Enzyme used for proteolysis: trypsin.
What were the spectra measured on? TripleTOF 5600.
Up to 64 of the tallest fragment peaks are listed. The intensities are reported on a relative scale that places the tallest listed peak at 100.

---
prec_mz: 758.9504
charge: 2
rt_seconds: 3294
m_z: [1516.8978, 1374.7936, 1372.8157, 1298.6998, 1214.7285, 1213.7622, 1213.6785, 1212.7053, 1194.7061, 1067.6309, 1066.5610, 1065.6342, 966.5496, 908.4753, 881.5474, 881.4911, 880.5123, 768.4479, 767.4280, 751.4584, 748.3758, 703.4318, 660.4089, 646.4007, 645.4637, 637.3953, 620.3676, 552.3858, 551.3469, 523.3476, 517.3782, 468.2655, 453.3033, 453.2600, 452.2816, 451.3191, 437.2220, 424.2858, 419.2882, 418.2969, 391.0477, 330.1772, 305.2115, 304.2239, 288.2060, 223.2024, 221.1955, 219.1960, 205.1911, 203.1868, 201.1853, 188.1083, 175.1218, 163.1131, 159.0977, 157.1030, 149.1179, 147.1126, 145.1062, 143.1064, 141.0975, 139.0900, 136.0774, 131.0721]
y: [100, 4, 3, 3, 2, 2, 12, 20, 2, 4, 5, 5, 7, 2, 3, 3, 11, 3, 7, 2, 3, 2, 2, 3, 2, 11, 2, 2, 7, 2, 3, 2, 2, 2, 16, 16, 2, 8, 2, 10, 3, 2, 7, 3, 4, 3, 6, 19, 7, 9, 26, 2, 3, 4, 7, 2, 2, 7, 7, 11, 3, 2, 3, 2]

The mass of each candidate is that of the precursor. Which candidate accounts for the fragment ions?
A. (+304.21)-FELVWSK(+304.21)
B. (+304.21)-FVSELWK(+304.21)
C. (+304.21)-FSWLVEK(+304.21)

The answer is B.

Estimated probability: 98%
Fragment assignments:
tag ion 305.2115
a1 424.2858
y1 451.3191
b1 452.2816
a2 523.3476
b2 551.3469
b3-H2O 620.3676
y2 637.3953
b4 767.4280
b5 880.5123
y5 966.5496
y6 1065.6342
p 1516.8978